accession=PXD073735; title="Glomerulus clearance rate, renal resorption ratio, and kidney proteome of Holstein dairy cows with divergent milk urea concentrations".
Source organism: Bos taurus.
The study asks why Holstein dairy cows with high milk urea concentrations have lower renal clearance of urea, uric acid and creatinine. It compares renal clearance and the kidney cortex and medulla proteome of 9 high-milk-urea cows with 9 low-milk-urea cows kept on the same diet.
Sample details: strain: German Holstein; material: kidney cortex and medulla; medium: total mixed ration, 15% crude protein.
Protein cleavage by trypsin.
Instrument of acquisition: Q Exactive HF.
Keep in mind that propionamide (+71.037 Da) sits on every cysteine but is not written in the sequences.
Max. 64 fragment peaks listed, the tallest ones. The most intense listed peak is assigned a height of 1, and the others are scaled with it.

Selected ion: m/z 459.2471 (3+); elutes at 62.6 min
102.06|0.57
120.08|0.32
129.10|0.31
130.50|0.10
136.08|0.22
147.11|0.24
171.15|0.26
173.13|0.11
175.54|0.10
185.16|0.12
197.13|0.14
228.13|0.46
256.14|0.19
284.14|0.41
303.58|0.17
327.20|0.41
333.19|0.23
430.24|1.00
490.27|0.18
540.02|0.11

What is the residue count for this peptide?
11 residues long.

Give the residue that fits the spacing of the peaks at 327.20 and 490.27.
For a gap of 163.07, the match is tyrosine (Y), with residue mass 163.06.

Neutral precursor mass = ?
With 1.00728 as the proton mass, (m/z − 1.00728) × 3 = 1374.719 Da.

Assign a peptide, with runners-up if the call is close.
VQVYVEEVPWK, very strong, 99%

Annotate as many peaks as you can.
147.11 (y1), 333.19 (y2), 430.24 (y3), 228.13 (b2), 327.20 (b3), 490.27 (b4), 129.10 (y1-18), 197.13 (VP internal), 256.14 (PW-28 internal), 284.14 (PW internal), 102.06 (E immonium), 136.08 (Y immonium)